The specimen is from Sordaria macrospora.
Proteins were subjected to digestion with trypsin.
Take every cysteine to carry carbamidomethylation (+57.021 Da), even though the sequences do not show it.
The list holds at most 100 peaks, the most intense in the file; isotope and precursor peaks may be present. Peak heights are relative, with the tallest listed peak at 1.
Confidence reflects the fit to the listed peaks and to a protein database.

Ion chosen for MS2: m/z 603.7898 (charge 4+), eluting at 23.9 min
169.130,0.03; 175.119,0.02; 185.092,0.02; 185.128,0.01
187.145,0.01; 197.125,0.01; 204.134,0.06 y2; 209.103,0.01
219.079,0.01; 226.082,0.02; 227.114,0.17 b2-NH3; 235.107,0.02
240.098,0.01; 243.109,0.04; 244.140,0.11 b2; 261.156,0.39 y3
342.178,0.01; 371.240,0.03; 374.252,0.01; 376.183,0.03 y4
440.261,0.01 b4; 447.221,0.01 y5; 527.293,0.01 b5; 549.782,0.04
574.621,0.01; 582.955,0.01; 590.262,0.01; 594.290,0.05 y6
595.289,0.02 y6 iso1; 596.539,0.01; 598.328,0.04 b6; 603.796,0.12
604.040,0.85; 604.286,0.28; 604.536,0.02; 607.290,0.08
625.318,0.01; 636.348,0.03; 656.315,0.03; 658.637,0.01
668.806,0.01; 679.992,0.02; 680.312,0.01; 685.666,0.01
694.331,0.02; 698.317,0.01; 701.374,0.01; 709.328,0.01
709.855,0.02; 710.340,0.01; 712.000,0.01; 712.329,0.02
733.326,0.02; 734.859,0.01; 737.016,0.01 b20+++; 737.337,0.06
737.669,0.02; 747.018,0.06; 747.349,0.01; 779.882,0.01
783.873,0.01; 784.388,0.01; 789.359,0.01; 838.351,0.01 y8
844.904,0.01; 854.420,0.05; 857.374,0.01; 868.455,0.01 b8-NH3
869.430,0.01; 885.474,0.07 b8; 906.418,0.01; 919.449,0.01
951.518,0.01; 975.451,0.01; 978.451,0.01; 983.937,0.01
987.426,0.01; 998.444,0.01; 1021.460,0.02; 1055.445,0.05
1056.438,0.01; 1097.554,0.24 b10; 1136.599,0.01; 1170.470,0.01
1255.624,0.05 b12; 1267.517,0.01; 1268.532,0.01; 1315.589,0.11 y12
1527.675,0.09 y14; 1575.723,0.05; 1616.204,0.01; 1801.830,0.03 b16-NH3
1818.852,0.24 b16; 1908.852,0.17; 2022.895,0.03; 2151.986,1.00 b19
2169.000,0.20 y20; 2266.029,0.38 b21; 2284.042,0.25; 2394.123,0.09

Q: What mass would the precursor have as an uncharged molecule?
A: Take the m/z, subtract 1.00728, multiply what remains by 4, and you get 2411.130 Da.

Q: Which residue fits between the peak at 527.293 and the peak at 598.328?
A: The step is 71.035; alanine (A) has residue mass 71.037 and matches it.

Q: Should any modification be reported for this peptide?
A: No, none to report.

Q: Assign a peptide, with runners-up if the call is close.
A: SRPVSAMRPDGTYREDFADGGK
Conf.: 99%